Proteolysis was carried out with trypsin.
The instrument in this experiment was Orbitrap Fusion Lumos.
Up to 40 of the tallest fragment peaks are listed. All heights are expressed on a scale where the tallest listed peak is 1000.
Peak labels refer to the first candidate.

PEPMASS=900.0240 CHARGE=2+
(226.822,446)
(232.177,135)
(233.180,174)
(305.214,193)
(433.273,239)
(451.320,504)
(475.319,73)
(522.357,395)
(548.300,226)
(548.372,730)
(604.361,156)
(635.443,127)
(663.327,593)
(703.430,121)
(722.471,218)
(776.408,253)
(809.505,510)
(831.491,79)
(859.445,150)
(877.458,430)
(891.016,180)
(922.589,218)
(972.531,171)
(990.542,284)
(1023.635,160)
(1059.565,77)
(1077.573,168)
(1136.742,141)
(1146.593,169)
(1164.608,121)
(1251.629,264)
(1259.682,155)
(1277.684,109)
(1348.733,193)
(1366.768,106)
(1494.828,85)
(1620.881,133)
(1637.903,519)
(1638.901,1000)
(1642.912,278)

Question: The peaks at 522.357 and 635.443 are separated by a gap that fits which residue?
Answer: The observed gap, 113.086, agrees with the residue mass of leucine or isoleucine (L/I), 113.084.

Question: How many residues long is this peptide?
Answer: 11 residues long.

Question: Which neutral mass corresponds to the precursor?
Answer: 1798.033 Da, which is the difference m/z − 1.00728 multiplied by 2.

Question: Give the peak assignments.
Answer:
ion	m/z
y1 +K(tmtpro)	451.320
y2 +A	522.357
y3 +L	635.443
y4 +S	722.471
y5 +S	809.505
y6 +I	922.589
y7 +T	1023.635
y10 +DDL	1366.768
b1 +(tmtpro)-Q	433.273
b2 +D	548.300
b3 +D	663.327
b4 +L	776.408
b5 +T	877.458
b6 +I	990.542
b7 +S	1077.573
b8 +S	1164.608
b9 +L	1277.684
b10 +A	1348.733
b5-H2O	859.445
b6-H2O	972.531
b7-H2O	1059.565
b8-H2O	1146.593
b9-H2O	1259.682
precursor-H2O++	891.016
tag ion	305.214

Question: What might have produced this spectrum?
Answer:
  (tmtpro)-QDDLTISSLAK(tmtpro) 99%